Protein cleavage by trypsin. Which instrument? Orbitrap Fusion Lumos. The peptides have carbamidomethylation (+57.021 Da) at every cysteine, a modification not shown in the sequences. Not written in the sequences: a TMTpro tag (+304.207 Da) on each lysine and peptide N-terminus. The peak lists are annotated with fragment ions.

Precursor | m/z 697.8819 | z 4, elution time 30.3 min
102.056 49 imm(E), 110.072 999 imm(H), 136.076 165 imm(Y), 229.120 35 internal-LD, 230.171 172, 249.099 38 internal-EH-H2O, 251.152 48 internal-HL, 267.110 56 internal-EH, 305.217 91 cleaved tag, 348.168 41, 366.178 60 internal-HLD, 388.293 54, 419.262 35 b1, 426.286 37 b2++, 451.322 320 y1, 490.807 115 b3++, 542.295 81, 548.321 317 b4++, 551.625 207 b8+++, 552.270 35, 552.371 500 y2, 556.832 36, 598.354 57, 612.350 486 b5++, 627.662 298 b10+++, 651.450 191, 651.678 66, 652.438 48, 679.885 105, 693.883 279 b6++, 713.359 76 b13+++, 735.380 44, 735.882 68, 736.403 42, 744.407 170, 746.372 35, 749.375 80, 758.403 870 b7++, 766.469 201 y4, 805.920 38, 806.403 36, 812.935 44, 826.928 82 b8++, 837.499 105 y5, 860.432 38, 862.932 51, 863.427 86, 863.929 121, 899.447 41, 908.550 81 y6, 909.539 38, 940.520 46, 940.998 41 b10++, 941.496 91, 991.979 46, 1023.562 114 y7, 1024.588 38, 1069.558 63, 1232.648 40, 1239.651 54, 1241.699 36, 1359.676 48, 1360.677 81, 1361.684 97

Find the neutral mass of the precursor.
2787.498 Da. Working: subtract the proton mass 1.00728 from the m/z, then multiply by 4.

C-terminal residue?
K, lysine.

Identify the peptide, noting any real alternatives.
1) NKEDQYEHLDAADVTK [99%]

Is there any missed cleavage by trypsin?
The missed-cleavage count is 1, with no cut after K2.

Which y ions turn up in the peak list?
y1, y2, y4, y5, y6 and y7.

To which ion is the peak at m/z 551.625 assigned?
m/z 551.625 = b8+++; the first 8 residues (NKEDQYEH), charge 3+.

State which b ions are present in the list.
b1, b2, b3, b4, b5, b6, b7, b8, b10 and b13.